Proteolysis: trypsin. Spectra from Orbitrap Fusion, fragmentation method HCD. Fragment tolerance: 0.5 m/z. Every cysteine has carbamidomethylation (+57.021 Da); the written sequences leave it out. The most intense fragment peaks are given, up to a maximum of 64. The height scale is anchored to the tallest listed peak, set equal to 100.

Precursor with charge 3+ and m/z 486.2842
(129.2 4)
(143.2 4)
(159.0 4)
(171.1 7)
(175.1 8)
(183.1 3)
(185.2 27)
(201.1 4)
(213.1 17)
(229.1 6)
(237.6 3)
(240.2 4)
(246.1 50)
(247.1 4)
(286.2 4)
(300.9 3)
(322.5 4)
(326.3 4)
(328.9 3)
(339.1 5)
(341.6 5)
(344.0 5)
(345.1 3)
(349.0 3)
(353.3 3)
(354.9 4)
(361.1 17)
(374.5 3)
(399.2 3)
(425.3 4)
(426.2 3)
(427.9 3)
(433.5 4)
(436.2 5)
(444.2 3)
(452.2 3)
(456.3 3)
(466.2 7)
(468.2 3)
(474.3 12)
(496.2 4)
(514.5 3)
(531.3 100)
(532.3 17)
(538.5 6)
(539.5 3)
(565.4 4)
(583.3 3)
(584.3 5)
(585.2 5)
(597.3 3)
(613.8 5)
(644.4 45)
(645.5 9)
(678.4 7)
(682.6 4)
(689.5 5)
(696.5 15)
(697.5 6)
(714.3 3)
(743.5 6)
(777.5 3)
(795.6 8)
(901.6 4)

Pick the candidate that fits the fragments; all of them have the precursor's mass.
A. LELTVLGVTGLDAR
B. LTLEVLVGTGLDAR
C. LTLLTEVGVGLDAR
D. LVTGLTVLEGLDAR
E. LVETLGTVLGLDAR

E.

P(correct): 0.99
What each peak is: 531.3 -> y5; 246.1 -> y2; 644.4 -> y6; 185.2 -> a2; 361.1 -> y3; 213.1 -> b2; 532.3 -> y5 iso1; 696.5 -> b7-18; 474.3 -> y4; 645.5 -> y6 iso1; 795.6 -> b8-18; 175.1 -> y1; 743.5 -> y7; 697.5 -> b7-18 iso1; 901.6 -> y9; 714.3 -> b7